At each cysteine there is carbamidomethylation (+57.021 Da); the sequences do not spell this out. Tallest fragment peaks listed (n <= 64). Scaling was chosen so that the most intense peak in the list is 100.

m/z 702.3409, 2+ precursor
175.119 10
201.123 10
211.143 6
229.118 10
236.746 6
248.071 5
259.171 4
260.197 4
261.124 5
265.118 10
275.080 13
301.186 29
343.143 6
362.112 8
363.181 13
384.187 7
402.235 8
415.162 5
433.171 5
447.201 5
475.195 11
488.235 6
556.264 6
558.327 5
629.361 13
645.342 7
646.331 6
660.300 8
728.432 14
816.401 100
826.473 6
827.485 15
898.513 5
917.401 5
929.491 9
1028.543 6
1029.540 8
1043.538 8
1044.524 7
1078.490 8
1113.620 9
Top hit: ISCNLPVQEGMR
ID confidence: 0.99
Monoisotopic mass: 1402.6697 Da
Precursor error: -1.8 ppm
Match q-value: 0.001
Protein match: NADH dehydrogenase I chain G (nuoG, O66748)
Protein positions: 63-74
Neutral mass: 1402.667 Da
Peak identities:
* 175.119 = y1
* 201.123 = b2
* 343.143 = b3-H2O
* 362.112 = int. SCN
* 363.181 = y3
* 447.201 = a4
* 475.195 = b4
* 816.401 = y7
* 929.491 = y8
* 1043.538 = y9

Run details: Source species: Aquifex aeolicus. Sample conditions: strain: VF5; material: cells; medium: SME mineral medium with thiosulfate under H2/CO2; time: late exponential phase; extract: total protein extract (5% SDS), S-Trap digestion. Proteolysis: trypsin. Acquisition: HCD on Q Exactive.